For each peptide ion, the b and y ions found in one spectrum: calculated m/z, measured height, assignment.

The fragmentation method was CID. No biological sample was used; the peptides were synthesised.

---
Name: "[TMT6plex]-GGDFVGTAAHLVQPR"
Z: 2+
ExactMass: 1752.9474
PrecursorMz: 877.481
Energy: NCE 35
mz: [272.17, 287.19, 344.21, 400.23, 459.24, 499.30, 525.30, 571.79, 606.31, 612.38, 628.34, 648.36, 677.87, 705.38, 705.88, 734.39, 741.90, 749.44, 762.40, 790.43, 820.48, 863.45, 891.52, 934.48, 992.56, 1005.52, 1049.59, 1142.58, 1148.65, 1255.66, 1295.72, 1354.73, 1410.75, 1467.77, 1482.79, 1579.84]
rel: [4, 2, 4, 6, 93, 8, 4, 33, 34, 18, 32, 1, 32, 34, 8, 2, 15, 23, 11, 2, 20, 7, 17, 18, 11, 39, 70, 18, 24, 13, 100, 18, 4, 5, 15, 5]
label: ["y2", "b1", "b2", "y3", "b3", "y4", "y10^2", "b10^2", "b4", "y5", "b11^2", "y12^2", "b12^2", "b5", "y13^2", "y14^2", "b13^2", "y6", "b6", "b14^2", "y7", "b7", "y8", "b8", "y9", "b9", "y10", "b10", "y11", "b11", "y12", "b12", "y13", "y14", "b13", "b14"]

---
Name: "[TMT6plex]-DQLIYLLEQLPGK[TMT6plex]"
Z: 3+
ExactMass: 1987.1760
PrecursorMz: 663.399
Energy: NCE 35
mz: [376.28, 433.30, 530.35, 643.43, 645.39, 699.42, 771.49, 862.49, 975.57, 1088.66]
rel: [3, 2, 100, 6, 3, 6, 2, 5, 6, 5]
label: ["y1", "y2", "y3", "y4", "y9^2", "b4", "y5", "b5", "b6", "b7"]

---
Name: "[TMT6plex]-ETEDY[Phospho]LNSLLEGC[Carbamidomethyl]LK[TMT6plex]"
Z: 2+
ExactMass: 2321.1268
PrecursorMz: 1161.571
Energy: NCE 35
mz: [359.21, 376.28, 460.26, 489.36, 531.31, 574.83, 589.30, 631.85, 649.39, 688.39, 704.33, 706.41, 809.91, 835.45, 867.42, 931.94, 947.36, 948.54, 982.47, 1060.44, 1061.62, 1148.65, 1174.49, 1261.52, 1262.70, 1374.60, 1375.78, 1487.69, 1616.73, 1618.81, 1673.75, 1733.84, 1833.78, 1862.88, 1946.87, 1963.93]
rel: [12, 48, 32, 19, 1, 2, 26, 26, 11, 8, 100, 83, 3, 49, 8, 14, 40, 77, 7, 51, 68, 23, 23, 14, 38, 12, 26, 36, 39, 63, 8, 19, 7, 9, 20, 11]
label: ["b1", "y1", "b2", "y2", "y7^2", "y8^2", "b3", "y9^2", "y3", "y10^2", "b4", "y4", "y11^2", "y5", "y12^2", "y13^2", "b5", "y6", "y14^2", "b6", "y7", "y8", "b7", "b8", "y9", "b9", "y10", "b10", "b11", "y11", "b12", "y12", "b13", "y13", "b14", "y14"]

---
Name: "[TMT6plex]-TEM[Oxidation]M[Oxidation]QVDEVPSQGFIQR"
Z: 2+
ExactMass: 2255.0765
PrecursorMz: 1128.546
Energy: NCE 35
mz: [932.49, 1031.56, 1096.49, 1160.61, 1225.53, 1275.63, 1324.60]
rel: [11, 3, 100, 7, 1, 2, 4]
label: ["y8", "y9", "b7", "y10", "b8", "y11", "b9"]

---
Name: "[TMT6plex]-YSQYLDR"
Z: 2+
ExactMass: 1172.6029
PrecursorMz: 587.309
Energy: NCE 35
mz: [175.12, 290.15, 393.23, 403.23, 480.27, 566.29, 608.32, 694.35, 771.39, 781.38, 884.47, 999.50]
rel: [20, 2, 13, 2, 8, 12, 25, 4, 33, 25, 23, 100]
label: ["y1", "y2", "b1", "y3", "b2", "y4", "b3", "y5", "b4", "y6", "b5", "b6"]